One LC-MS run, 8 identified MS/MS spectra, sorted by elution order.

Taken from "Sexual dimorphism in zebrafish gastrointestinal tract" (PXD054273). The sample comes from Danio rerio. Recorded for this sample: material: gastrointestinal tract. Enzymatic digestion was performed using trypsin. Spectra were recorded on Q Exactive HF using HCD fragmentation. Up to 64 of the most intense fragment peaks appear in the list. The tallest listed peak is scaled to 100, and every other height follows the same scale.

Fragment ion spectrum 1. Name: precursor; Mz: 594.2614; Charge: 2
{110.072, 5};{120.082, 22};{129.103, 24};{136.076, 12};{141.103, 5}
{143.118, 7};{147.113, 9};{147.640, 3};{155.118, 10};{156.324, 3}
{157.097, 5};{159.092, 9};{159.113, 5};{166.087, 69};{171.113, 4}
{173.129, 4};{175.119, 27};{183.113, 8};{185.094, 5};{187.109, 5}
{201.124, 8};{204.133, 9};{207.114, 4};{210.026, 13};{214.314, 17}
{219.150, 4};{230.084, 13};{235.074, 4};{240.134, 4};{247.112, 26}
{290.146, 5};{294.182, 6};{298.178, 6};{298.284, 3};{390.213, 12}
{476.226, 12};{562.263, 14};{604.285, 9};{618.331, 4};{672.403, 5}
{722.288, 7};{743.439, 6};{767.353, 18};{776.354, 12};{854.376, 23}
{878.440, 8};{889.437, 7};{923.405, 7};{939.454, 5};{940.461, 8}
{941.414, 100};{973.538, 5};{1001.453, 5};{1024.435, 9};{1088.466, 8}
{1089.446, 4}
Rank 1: VM(ox)SSYQWDR
P(correct): 0.99
Intensity explained: 41%; Protein's organism: Danio rerio
Peak labels: y1 (175.12), y2 (290.15), y3 (476.23), y4 (604.29), y5 (767.35), y6 (854.38), y7 (941.41), b2 (247.11), y7-18 (923.41), b2-64 (183.11), precursor-64^2 (562.26), imm Y (136.08), imm W (159.09)

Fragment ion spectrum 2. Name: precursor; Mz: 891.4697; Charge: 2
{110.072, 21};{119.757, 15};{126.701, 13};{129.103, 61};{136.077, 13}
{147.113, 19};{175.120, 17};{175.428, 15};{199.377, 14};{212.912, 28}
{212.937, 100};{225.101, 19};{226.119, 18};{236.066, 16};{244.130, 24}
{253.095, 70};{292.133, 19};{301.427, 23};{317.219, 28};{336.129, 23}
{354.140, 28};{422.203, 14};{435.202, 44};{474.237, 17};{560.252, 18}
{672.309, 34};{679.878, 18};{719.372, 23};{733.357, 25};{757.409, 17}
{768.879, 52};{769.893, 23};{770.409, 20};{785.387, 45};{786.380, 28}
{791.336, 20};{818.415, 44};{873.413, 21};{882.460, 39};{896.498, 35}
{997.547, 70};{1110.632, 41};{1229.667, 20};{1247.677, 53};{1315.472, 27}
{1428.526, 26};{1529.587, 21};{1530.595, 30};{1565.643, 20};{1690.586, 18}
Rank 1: SGVYQHLTGSALGGHAVK
P(correct): 0.90
Intensity explained: 46%; Protein's organism: Danio rerio
Peak labels: y1 (147.11), y3 (317.22), y10 (896.50), y11 (997.55), y12 (1110.63), y13 (1247.68), y15^2 (769.89), b3 (244.13), b6 (672.31), b7 (785.39), b15^2 (733.36), b16^2 (768.88), b17^2 (818.42), y1-18 (129.10), y13-18 (1229.67), b3-18 (226.12), precursor-18^2 (882.46), imm H (110.07), imm Y (136.08)

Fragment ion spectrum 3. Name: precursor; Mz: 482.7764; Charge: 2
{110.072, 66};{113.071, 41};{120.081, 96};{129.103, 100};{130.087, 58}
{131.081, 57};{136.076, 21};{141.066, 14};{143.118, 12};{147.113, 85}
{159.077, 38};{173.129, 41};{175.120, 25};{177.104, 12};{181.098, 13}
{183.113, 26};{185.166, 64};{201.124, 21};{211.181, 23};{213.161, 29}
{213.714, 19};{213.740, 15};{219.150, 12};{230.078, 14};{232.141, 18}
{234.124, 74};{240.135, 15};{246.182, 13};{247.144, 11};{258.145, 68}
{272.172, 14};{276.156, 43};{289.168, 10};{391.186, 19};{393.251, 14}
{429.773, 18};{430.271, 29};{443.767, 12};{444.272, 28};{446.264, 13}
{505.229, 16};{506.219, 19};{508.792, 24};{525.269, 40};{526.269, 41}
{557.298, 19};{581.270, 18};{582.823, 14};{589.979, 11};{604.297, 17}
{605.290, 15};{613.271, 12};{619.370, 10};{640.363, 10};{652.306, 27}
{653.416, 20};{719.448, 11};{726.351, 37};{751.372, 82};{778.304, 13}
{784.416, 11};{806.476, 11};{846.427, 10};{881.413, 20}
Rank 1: ASSNLVFVK
P(correct): 0.99
Intensity explained: 28%; Protein's organism: Danio rerio
Peak labels: y1 (147.11), y2 (246.18), y3 (393.25), y6 (719.45), y7 (806.48), b2 (159.08), y1-18 (129.10), y1-17 (130.09), b2-18 (141.07), a2 (131.08), imm F (120.08)

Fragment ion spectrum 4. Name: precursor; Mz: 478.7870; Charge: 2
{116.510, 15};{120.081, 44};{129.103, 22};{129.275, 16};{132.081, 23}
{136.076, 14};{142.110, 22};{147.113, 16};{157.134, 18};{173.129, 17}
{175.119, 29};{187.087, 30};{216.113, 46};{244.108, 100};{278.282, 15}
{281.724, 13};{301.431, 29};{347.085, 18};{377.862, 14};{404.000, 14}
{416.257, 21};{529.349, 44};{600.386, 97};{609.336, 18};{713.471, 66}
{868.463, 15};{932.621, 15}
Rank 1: GWIALIQR
P(correct): 0.99
Intensity explained: 51%; Protein's organism: Danio rerio
Peak labels: y1 (175.12), y3 (416.26), y4 (529.35), y5 (600.39), y6 (713.47), b2 (244.11), a2 (216.11)

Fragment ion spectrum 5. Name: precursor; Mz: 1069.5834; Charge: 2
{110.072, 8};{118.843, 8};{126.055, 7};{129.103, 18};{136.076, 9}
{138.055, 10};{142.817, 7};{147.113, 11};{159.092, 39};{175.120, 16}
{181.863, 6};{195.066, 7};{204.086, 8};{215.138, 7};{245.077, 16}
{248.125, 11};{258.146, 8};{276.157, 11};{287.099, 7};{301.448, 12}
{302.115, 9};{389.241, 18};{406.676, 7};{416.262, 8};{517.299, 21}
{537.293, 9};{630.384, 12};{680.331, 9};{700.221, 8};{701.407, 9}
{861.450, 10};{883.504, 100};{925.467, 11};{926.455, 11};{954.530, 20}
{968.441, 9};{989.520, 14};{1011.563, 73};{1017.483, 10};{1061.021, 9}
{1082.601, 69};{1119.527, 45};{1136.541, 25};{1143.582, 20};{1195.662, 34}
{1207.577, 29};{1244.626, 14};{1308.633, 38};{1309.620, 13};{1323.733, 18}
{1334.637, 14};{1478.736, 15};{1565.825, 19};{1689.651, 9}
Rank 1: VTLTSANQQLAGAPEQLLQR
P(correct): 0.90
Intensity explained: 39%; Protein's organism: Danio rerio
Peak labels: y1 (175.12), y3 (416.26), y7 (883.50), y8 (954.53), y9 (1011.56), y10 (1082.60), y11 (1195.66), y12 (1323.73), y14 (1565.83), b9-18 (925.47), b9-17 (926.46)

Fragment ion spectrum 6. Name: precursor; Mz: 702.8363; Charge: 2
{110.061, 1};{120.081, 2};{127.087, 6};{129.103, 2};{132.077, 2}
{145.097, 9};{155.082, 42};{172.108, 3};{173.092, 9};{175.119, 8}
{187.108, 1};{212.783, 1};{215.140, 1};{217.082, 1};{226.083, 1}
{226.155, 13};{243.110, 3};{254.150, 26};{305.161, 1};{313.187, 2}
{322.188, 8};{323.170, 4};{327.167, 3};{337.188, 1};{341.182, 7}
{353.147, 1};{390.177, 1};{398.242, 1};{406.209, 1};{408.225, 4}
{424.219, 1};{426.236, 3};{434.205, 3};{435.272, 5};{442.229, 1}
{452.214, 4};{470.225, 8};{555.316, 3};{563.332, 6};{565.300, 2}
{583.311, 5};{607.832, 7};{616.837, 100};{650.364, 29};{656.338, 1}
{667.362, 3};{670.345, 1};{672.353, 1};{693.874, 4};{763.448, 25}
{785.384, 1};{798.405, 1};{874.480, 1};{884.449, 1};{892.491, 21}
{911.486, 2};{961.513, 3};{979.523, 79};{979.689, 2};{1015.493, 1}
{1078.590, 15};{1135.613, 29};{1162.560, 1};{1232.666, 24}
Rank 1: NQFMVEFFNTK
P(correct): 0.90
Intensity explained: 3%; Protein's organism: Danio rerio
Peak labels: y5 (656.34), y6 (785.38), y7 (884.45), y8 (1015.49), y9 (1162.56), b2 (243.11), b3 (390.18), y1-18 (129.10), b2-17 (226.08), imm F (120.08)
Probably mixed in: ATPGVSELSQLFR/2 at m/z 702.88, with b2 (173.09), y1 (175.12), y2 (322.19), b4 (327.17), b5 (426.24), y3 (435.27), y4 (563.33), y5 (650.36), y6 (763.45), y7 (892.49), y8 (979.52), y9 (1078.59), y10 (1135.61), y11 (1232.67)

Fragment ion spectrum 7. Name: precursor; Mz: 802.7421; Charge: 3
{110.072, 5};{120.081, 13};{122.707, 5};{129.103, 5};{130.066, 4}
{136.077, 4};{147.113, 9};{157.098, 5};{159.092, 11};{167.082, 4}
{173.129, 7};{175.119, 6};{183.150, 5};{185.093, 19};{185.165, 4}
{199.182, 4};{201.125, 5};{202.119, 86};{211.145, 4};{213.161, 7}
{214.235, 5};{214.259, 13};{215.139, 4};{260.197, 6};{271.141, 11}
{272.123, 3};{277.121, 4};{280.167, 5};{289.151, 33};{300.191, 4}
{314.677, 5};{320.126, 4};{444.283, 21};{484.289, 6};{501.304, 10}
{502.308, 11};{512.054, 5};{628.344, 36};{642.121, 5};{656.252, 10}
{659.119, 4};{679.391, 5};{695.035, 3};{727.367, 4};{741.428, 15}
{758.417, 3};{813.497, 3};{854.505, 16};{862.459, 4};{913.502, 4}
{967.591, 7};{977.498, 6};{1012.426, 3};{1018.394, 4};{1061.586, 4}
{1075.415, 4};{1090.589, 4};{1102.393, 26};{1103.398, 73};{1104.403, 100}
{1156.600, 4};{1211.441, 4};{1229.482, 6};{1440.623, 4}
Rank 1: AGTGNQC(cam)EAEGPGPLLLLPENIR
P(correct): 0.90
Intensity explained: 26%; Protein's organism: Danio rerio
Peak labels: y1 (175.12), y5 (628.34), y5^2 (314.68), y6 (741.43), y7 (854.51), y8 (967.59), b10 (1018.39), b11 (1075.42), b13 (1229.48), a3 (202.12)

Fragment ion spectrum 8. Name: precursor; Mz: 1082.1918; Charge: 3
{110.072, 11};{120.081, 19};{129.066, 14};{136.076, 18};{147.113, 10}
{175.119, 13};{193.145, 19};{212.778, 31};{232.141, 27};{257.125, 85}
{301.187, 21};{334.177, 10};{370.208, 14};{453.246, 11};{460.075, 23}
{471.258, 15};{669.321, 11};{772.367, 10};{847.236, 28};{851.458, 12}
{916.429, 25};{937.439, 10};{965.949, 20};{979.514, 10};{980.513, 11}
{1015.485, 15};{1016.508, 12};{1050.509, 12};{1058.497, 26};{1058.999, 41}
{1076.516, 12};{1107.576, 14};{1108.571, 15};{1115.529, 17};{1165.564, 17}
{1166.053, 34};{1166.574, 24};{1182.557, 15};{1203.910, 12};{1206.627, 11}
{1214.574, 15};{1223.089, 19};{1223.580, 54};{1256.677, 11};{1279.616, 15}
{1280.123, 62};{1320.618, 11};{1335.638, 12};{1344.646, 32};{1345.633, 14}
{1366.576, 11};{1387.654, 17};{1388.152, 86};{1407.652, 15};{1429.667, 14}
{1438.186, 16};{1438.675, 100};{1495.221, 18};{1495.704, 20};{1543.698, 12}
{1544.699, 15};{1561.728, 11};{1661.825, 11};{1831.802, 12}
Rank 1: AGQLTSELDTLSVVTADHSHVFSFGGYSYR
P(correct): 0.90
Intensity explained: 36%; Protein's organism: Danio rerio
Peak labels: y1 (175.12), y10 (1182.56), y13 (1543.70), y13^2 (772.37), y19^2 (1058.50), y21^2 (1165.56), y22^2 (1223.09), y23^2 (1279.62), y25^2 (1387.65), y26^2 (1438.19), b2 (129.07), b3 (257.13), b4 (370.21), b5 (471.26), y22-17^2 (1214.57), y24-17^2 (1335.64), y26-17^2 (1429.67), b5-18 (453.25), b7-18 (669.32), b26-17^2 (1320.62), precursor-17^3 (1076.52), internal VFS (334.18), imm H (110.07), imm F (120.08), imm Y (136.08), y19^2 M+1 (1059.00), y13 M+1 (1544.70)